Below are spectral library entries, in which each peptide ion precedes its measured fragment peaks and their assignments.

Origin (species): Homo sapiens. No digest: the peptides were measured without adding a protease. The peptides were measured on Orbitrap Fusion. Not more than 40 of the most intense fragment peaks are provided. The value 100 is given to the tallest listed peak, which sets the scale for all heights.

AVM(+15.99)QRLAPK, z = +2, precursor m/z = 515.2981
<pre>
110.071  5
129.102  26 = y1-H2O
130.086  6 = y1-NH3
143.118  55 = a2
147.113  12 = y1
171.113  11 = b2
173.441  46
209.449  5
211.897  6
226.155  11 = y2-H2O
229.146  5
244.166  71 = y2
275.245  6
316.824  10
316.854  10
316.879  12
316.901  9
316.920  8
346.760  7
349.196  7 = b6-H2O^2
398.244  8
492.136  9
564.443  8
575.603  9
602.307  11 = b5
623.401  9
694.437  53
703.911  8
712.447  30 = y6
715.393  14 = b6
715.502  9
721.643  10
722.432  69 = b7-CH4SO
758.434  13 = a7
786.427  78 = b7
795.485  100 = y7-CH4SO
859.483  38 = y7
880.154  11
880.263  10
965.594  79
</pre>
Estimated confidence: 99%

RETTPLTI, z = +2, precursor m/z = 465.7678
<pre>
110.071  11
120.081  83
132.102  18 = y1
187.144  9
191.118  18
215.139  7 = y2-H2O
219.113  4
223.156  4
233.150  20 = y2
241.130  4
242.150  7
243.134  4
312.193  4 = int. TPL
321.131  12
322.115  6
339.141  25
382.184  10
387.199  4 = b3
410.178  13
444.221  13
452.226  9
460.252  13 = a4
470.236  21 = b4-H2O
488.247  66 = b4
495.268  5
523.262  9
529.253  5
541.272  5
557.249  4
580.284  4
585.300  6 = b5
626.364  7
653.363  6
670.389  100 = a6
698.384  48 = b6
727.410  5
755.402  7
771.437  18 = a7
781.421  21 = b7-H2O
799.432  10 = b7
</pre>
Estimated confidence: 99%